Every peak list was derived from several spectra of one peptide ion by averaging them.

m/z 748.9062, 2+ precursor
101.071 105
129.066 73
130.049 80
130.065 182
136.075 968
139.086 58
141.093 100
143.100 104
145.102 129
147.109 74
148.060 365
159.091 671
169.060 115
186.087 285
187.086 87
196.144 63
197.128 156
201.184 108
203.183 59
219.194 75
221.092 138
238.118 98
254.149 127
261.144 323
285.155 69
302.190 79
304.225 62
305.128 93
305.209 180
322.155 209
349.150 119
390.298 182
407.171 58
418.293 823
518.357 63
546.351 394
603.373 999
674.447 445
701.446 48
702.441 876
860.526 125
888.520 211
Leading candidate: [+304.2054]-IQGVWYGQIE
Estimated probability: 50%
Other contenders: [+304.2054]-IQGVWYGQLE [50%]
Explained peaks, assuming the first: y1 (148.060); y2 (261.144); b1 (418.293); b2 (546.351); b3 (603.373); b4 (702.441); b5 (888.520); y1-18 (130.049); a1 (390.298); a2 (518.357); a4 (674.447); a5 (860.526); internal-QG (186.087); internal-YG (221.092); internal-QGV (285.155); internal-YGQ (349.150); internal-WYG (407.171); immonium Q (101.071); immonium Y (136.075); immonium W (159.091); intact tag (305.209)

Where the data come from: Material from Arabidopsis thaliana was analysed. Tandem mass spectra were obtained by HCD.